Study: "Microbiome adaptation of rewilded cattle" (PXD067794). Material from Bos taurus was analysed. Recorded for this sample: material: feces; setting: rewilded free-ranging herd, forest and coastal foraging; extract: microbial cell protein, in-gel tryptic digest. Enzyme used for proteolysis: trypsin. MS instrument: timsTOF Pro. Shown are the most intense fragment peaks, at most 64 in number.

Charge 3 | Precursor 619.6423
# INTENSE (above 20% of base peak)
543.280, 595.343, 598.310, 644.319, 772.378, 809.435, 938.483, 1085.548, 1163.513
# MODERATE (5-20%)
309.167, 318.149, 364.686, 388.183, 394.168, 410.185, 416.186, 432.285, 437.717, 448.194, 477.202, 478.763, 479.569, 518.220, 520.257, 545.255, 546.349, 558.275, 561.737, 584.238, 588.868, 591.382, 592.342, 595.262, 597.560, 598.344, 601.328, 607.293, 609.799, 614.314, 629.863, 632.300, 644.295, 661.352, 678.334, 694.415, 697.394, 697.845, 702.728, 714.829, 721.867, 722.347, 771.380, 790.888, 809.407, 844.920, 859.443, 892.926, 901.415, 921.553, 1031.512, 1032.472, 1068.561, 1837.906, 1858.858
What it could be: {"YHFPVQFEDVYTALK": "almost certain, 99%"}
Mods: none; Elemental formula: C90H125N19O24; Calculated mass: 1855.9145 Da; Matched intensity: 52%; Backbone bonds with an ion: 9 of 14; Precursor neutral mass: 1855.905 Da
Fragment ions: 432.285 [y4] | 595.343 [y5] | 694.415 [y6] | 809.435 [y7] | 938.483 [y8] | 1085.548 [y9] | 543.280 [y9^2] | 448.194 [b3] | 545.255 [b4] | 644.319 [b5] | 772.378 [b6] | 1163.513 [b9] | 598.310 [y10-H2O^2]